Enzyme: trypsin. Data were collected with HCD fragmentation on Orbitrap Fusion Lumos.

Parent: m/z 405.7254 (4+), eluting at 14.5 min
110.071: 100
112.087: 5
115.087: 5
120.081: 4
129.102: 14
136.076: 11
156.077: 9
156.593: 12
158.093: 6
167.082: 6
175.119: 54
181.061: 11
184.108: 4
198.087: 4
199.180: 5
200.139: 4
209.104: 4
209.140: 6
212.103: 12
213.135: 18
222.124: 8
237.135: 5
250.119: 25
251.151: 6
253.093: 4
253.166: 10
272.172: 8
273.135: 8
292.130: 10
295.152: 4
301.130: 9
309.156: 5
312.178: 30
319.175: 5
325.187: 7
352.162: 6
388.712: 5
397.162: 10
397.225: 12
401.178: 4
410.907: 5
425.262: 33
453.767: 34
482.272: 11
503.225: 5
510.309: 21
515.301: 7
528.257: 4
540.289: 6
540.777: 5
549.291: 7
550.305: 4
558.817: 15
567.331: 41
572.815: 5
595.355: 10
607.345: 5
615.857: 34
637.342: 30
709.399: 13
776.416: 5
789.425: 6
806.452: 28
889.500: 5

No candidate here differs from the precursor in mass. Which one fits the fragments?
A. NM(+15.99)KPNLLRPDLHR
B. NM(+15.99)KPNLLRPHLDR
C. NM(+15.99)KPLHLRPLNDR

Chosen: A (NM(+15.99)KPNLLRPDLHR). Matched b and y ion counts: 14 for A, 10 for B and 4 for C.

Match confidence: 99%
What each peak is: 175.119 = y1 | 312.178 = y2 | 156.593 = y2²⁺ | 425.262 = y3 | 213.135 = y3²⁺ | 540.289 = y4 | 637.342 = y5 | 319.175 = y5²⁺ | 397.225 = y6²⁺ | 453.767 = y7²⁺ | 510.309 = y8²⁺ | 567.331 = y9²⁺ | 615.857 = y10²⁺ | 410.907 = y10³⁺ | 158.093 = y1-NH3 | 295.152 = y2-NH3 | 776.416 = y6-NH3 | 388.712 = y6-NH3²⁺ | 889.500 = y7-NH3 | 558.817 = y9-NH3²⁺ | 607.345 = y10-NH3²⁺ | 198.087 = b2-CH4SO | 184.108 = PN-CO internal | 212.103 = PN internal | 251.151 = LH internal | 325.187 = PNL internal | 482.272 = LRPD internal | 110.071 = imm(H) | 112.087 = imm(R-NH3)